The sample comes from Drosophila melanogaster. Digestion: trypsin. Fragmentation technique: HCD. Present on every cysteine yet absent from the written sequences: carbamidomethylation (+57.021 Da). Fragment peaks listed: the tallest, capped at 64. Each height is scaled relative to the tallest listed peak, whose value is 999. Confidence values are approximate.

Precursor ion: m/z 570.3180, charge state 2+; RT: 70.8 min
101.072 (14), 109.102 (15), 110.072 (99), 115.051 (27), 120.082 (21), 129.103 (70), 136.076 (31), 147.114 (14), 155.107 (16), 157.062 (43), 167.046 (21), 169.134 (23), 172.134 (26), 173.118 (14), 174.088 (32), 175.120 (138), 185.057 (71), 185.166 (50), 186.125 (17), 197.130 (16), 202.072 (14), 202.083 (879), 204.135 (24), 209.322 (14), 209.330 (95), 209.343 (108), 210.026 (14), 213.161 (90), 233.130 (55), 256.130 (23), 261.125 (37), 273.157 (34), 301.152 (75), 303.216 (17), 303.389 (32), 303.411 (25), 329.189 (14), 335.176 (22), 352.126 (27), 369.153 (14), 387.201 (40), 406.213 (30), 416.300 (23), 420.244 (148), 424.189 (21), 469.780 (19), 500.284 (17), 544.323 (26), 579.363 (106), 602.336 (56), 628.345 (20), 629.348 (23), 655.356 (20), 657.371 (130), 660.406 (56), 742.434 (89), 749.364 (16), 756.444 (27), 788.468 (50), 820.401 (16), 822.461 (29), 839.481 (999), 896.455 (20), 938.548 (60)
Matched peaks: 175.120 y1 | 303.216 y2 | 416.300 y3 | 579.363 y4 | 742.434 y5 | 839.481 y6 | 420.244 y6(2+) | 938.548 y7 | 469.780 y7(2+) | 202.083 b2 | 301.152 b3 | 822.461 y6-NH3 | 185.057 b2-NH3 | 174.088 a2 | 273.157 a3 | 169.134 int VP-CO | 197.130 int VP | 233.130 int PY-CO | 261.125 int PY | 424.189 int PYY | 136.076 immonium Y
Suggested sequence: SNVPYYLKR
ID confidence: 99%
Formula: C53H82N14O14
Calculated monoisotopic mass: 1138.6135 Da
Precursor error: +7.0 ppm
Matched intensity: 66%
Bond coverage: 7 of 8
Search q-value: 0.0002
Protein: Acetyl-CoA acetyltransferase 1, isoform A (Acat1, Q9W3N9)
Specificity: one end was not made by the enzyme
Order not shown by the fragments: S1-N2